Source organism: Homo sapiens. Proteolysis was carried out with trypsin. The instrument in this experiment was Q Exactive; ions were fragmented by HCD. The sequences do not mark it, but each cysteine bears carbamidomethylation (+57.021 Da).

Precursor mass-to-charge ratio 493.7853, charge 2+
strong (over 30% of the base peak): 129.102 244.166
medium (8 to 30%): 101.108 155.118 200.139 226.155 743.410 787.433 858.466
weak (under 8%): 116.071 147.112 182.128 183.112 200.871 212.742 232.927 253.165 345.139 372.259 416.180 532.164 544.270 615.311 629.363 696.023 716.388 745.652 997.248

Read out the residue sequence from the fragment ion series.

With m/z 493.7853 and charge 2+, the precursor has a neutral mass of 985.556 Da.

From a start of water plus a proton (19.018), the y ions read from the C-terminal end:
y1 147.112: +128.094 = K
y2 244.166: +97.054 = P
y3 372.259: +128.093 = K
y? 629.363: +257.104 = a gap that could be A + W, or E + Q
y? 716.388: +87.025 = S
y? 787.433: +71.045 = A
y? 858.466: +71.033 = A
From the end of the y ladder to the whole peptide (MH+): 128.10 = K

Reading from the N-terminal end, the b series starts at a proton (1.007):
b2 200.139: +199.132 = a gap that could be A + K
b? 544.270: +344.131 = residues not identified by this step
b? 615.311: +71.041 = A
b? 743.410: +128.099 = K
Last b -> MH+ - H2O (whole peptide): 225.14 = a gap that could be K + P

Across the two ladders, b 544.270 to the complement of y 629.363: 186.06 = a gap that could be W, or A + D, or E + G

Together the steps give KAAS[186.06]AKPK, with each open stretch written as its mass.

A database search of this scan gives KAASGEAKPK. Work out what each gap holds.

186.06 Da is GE, whose residues add up to 186.064.
The whole peptide comes to 985.556 Da, against 985.556 measured.

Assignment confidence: 99%
Ion assignments: y1 at 147.11 | y2 at 244.17 | y3 at 372.26 | y6 at 629.36 | y7 at 716.39 | y8 at 787.43 | y9 at 858.47 | b2 at 200.14 | b6 at 544.27 | b7 at 615.31 | b8 at 743.41 | y1-H2O at 129.10 | y2-H2O at 226.16 | b2-H2O at 182.13 | b2-NH3 at 183.11 | b3-H2O at 253.17 | a1 at 101.11 | internal ASGE at 345.14